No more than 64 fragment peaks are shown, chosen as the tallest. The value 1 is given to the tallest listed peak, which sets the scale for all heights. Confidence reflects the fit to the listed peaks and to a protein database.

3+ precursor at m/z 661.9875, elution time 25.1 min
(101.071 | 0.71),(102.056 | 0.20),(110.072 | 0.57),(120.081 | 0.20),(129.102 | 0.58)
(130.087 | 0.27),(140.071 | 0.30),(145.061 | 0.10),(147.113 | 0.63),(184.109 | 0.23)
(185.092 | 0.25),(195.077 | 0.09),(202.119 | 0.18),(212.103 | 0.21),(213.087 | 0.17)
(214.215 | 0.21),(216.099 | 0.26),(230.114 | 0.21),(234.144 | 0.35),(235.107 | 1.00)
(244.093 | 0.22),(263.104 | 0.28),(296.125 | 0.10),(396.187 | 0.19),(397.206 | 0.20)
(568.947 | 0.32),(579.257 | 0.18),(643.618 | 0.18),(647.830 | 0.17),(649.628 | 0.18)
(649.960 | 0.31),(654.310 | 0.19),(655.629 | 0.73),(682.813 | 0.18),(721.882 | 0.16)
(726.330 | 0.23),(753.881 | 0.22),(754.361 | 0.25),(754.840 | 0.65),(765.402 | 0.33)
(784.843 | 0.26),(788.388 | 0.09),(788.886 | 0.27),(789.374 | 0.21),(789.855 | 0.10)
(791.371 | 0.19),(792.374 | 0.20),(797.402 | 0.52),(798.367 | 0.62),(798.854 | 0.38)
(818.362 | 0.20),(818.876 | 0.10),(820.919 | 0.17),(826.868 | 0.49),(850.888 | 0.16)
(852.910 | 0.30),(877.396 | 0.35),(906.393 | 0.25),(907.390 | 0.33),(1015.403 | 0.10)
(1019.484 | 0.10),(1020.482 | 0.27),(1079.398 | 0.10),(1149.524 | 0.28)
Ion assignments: 147.113 y1 | 753.881 y13²⁺ | 797.402 y14²⁺ | 263.104 b2 | 850.888 b15²⁺ | 129.102 y1-H2O | 130.087 y1-NH3 | 721.882 y13-CH4SO²⁺ | 765.402 y14-CH4SO²⁺ | 788.388 y14-H2O²⁺ | 788.886 y14-NH3²⁺ | 852.910 y15-NH3²⁺ | 235.107 a2 | 101.071 imm Q | 110.072 imm H | 120.081 imm F
Suggested sequence: DFQSGQHVM[Oxidation]VRTSPNHK, 90%
Chemical formula: C83H130N28O27S
Calculated monoisotopic mass: 1982.9381 Da
Protein match: Vesicle-fusing ATPase (Nsf, P46460)
Taxon: Mus musculus
Precursor neutral mass: 1982.941 Da
Looks chimeric with: QTTGSGSSQELDHEQYSK (3+), giving 230.114 b2 | 234.144 y2 | 397.206 y3 | 654.310 y5 | 791.371 y6 | 906.393 y7 | 1019.484 y8

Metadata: Sample species: Mus musculus. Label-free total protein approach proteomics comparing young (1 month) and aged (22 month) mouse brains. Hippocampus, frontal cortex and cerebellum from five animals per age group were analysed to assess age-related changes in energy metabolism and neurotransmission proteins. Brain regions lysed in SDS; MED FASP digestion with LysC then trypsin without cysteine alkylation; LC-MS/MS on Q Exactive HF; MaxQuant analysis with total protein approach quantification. Proteolysis: trypsin. The fragmentation method was HCD, and the measurements were made on Q Exactive HF.